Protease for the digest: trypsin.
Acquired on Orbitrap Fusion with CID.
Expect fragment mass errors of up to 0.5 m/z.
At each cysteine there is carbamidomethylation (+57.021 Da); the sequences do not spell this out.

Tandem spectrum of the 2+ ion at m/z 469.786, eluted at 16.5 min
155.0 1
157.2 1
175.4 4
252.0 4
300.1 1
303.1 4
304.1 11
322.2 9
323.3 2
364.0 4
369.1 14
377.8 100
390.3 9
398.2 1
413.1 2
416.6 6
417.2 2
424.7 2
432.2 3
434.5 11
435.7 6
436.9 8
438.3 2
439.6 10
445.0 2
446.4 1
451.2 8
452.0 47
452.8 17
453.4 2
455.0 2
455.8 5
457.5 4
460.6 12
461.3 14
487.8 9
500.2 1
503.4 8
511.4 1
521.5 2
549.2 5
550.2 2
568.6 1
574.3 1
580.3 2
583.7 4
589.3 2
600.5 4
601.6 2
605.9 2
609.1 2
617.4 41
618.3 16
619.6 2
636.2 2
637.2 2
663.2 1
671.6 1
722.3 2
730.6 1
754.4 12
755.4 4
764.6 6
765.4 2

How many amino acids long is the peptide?
Length: 8 residues.

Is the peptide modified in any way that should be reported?
No, there is none to report.

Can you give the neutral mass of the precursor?
The value is 937.557 Da, the product of (m/z − 1.00728) and 2.

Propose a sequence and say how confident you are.
1. ALHNLSKR [0.99]

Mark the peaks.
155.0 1 n/a
157.2 1 n/a
175.4 4 n/a
252.0 4 n/a
300.1 1 n/a
303.1 4 y2
304.1 11 b3-18
322.2 9 b3
323.3 2 n/a
364.0 4 n/a
369.1 14 n/a
377.8 100 y6^2+
390.3 9 y3
398.2 1 n/a
413.1 2 n/a
416.6 6 n/a
417.2 2 n/a
424.7 2 n/a
432.2 3 n/a
434.5 11 y7^2+
435.7 6 n/a
436.9 8 n/a
438.3 2 n/a
439.6 10 n/a
445.0 2 n/a
446.4 1 n/a
451.2 8 n/a
452.0 47 n/a
452.8 17 n/a
453.4 2 n/a
455.0 2 n/a
455.8 5 n/a
457.5 4 n/a
460.6 12 parent-18^2+
461.3 14 n/a
487.8 9 n/a
500.2 1 n/a
503.4 8 y4
511.4 1 n/a
521.5 2 n/a
549.2 5 b5
550.2 2 n/a
568.6 1 n/a
574.3 1 n/a
580.3 2 n/a
583.7 4 n/a
589.3 2 n/a
600.5 4 n/a
601.6 2 n/a
605.9 2 n/a
609.1 2 n/a
617.4 41 y5
618.3 16 n/a
619.6 2 n/a
636.2 2 n/a
637.2 2 n/a
663.2 1 n/a
671.6 1 n/a
722.3 2 n/a
730.6 1 n/a
754.4 12 y6
755.4 4 y6 13C
764.6 6 b7
765.4 2 n/a

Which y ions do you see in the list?
y2, y3, y4, y5, y6 and y7.

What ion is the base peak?
You are looking at y6^2+ at m/z 377.8, which corresponds to the last 6 residues (HNLSKR), charge 2+.

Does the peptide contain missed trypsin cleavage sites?
1, on the C-terminal side of K7.

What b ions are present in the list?
b3, b5 and b7.